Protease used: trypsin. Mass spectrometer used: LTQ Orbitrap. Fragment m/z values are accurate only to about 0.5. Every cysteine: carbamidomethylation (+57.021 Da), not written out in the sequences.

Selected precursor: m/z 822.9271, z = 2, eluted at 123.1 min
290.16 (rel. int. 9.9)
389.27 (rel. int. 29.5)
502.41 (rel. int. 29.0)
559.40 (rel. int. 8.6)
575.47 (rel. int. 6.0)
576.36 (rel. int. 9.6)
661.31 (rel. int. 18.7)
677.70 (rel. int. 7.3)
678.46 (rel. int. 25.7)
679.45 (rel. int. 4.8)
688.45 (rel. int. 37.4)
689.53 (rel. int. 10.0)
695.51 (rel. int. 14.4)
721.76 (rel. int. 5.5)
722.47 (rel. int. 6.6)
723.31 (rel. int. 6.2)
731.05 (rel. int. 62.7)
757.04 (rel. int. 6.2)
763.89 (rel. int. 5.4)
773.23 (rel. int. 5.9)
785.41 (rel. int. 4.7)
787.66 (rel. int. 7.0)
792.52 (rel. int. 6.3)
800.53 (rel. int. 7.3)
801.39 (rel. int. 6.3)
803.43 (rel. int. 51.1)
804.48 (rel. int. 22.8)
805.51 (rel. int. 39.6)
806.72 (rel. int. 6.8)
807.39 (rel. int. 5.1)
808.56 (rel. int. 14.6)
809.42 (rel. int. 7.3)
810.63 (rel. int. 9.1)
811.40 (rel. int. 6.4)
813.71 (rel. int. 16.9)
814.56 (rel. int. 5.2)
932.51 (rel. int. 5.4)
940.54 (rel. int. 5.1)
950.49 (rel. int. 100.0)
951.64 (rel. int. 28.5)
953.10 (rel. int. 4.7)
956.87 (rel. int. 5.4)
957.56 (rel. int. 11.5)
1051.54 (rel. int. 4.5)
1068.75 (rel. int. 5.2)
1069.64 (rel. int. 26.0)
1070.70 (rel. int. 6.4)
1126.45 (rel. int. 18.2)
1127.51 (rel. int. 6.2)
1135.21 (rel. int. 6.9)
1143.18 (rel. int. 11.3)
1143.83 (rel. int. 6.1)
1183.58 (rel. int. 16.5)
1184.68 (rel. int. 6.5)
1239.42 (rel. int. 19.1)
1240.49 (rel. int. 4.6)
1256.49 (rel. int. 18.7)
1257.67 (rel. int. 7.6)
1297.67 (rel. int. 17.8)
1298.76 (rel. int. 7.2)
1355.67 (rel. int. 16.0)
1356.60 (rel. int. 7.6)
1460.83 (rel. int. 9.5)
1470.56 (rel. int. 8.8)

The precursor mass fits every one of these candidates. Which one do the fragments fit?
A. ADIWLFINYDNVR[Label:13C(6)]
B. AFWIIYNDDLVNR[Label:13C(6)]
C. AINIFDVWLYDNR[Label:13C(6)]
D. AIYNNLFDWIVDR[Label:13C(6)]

Selected: D, AIYNNLFDWIVDR[Label:13C(6)].

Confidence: 99%
Identified fragments: 559.40 [b5-NH3], 576.36 [b5], 731.05 [y11++], 787.66 [y12++], 792.52 [y6-NH3], 808.56 [a7], 1051.54 [y8-H2O], 1069.64 [y8], 1070.70 [y8 isotope], 1183.58 [y9], 1184.68 [y9 isotope], 1297.67 [y10], 1298.76 [y10 isotope], 1460.83 [y11]